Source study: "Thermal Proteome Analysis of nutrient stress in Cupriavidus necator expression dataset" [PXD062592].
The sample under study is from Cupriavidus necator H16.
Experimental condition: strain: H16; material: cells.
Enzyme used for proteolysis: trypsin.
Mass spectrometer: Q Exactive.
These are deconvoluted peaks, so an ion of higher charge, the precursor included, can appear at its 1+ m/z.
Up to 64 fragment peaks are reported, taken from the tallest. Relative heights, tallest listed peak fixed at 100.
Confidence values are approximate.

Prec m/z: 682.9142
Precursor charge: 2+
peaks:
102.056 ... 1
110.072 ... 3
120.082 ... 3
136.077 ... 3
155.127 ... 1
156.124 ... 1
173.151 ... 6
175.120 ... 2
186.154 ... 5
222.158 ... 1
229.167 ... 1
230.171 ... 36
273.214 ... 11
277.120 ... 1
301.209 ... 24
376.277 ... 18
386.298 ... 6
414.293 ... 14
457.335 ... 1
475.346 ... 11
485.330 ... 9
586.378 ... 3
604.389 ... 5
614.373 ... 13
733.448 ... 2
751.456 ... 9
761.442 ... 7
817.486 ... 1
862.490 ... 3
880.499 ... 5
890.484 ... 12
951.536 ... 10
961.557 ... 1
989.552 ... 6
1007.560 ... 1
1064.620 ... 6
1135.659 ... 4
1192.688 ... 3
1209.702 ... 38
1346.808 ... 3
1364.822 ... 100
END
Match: (tmt)-AIAEFEVK(tmt) (99%)
Modifications: a TMT 6/10/11-plex tag on the N-terminus and a TMT 6/10/11-plex tag on K8
Chemical formula: C58[13C]8H107N11[15N]2O17
Monoisotopic mass: 1363.8117 Da
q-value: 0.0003
Neutral mass: 1363.814 Da
Peptide ends: one end was not made by the enzyme
Peak assignments:
102.056  Imm-E
120.082  Imm-F
230.171  cleaved tag
273.214  a1
277.120  int(EF)
301.209  b1
376.277  y1
386.298  a2
414.293  b2
457.335  a3
475.346  y2
485.330  b3
586.378  y3-H2O
604.389  y3
614.373  b4
733.448  y4-H2O
751.456  y4
761.442  b5
862.490  y5-H2O
880.499  y5
890.484  b6
951.536  y6
961.557  a7
989.552  b7
1064.620  y7
1364.822  precursor